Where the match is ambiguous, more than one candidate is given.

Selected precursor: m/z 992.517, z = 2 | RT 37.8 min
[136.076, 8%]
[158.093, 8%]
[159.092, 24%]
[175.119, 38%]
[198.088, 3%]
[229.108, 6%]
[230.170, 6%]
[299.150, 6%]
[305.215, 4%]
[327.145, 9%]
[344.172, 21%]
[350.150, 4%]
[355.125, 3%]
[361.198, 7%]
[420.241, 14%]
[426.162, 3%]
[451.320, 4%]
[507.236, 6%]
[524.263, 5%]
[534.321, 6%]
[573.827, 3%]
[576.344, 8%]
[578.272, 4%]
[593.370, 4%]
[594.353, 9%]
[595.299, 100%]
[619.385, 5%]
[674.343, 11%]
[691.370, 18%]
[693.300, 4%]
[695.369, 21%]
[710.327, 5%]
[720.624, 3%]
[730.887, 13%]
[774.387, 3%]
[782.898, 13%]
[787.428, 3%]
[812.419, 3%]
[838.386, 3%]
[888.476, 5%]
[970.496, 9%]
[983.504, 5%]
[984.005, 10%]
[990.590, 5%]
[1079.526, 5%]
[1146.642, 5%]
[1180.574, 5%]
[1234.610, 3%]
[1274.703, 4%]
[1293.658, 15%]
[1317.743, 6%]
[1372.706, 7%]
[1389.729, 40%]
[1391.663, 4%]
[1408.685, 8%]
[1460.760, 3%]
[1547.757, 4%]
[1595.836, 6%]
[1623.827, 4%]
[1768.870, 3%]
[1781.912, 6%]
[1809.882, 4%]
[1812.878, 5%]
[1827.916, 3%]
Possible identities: {"(+304.21)-DRDITLQQDAYWR": "99%"}
Mods: a TMTpro tag on the N-terminus | Formula: C81[13C]7H135N23[15N]2O27 | Monoisotopic mass: 1983.0135 Da | Explained intensity: 81% | Cleavages seen: 11 of 12 | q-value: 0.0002 | Precursor neutral mass: 1983.019 Da
Matched peaks:
595.299 → y4
1389.729 → b9
175.119 → y1
159.092 → immonium W
695.369 → b9++
344.172 → y2-NH3
691.370 → b3
1293.658 → y10
420.241 → b1
782.898 → y12++
730.887 → b10++
674.343 → b3-NH3
984.005 → p-NH3++
158.093 → y1-NH3
1408.685 → y11
576.344 → b2
136.076 → immonium Y
361.198 → y2
1372.706 → b9-NH3
507.236 → y3-NH3
1595.836 → a11
1180.574 → y9
524.263 → y3
710.327 → y5
983.504 → p-H2O++
1146.642 → b7
888.476 → b5-NH3
1079.526 → y8
1547.757 → y12-NH3
350.150 → int YW
693.300 → y5-NH3
305.215 → cleaved tag
578.272 → y4-NH3
1274.703 → b8
1391.663 → y11-NH3
1623.827 → b11
573.827 → b7++
787.428 → b4-NH3
812.419 → b11++
838.386 → y6
1460.760 → b10
774.387 → y12-NH3++

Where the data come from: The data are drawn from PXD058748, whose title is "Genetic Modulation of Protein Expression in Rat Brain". The biological source of the sample is Rattus norvegicus. Experimental condition: material: whole brain. Protease: trypsin. Instrument and fragmentation method: Orbitrap Fusion, HCD.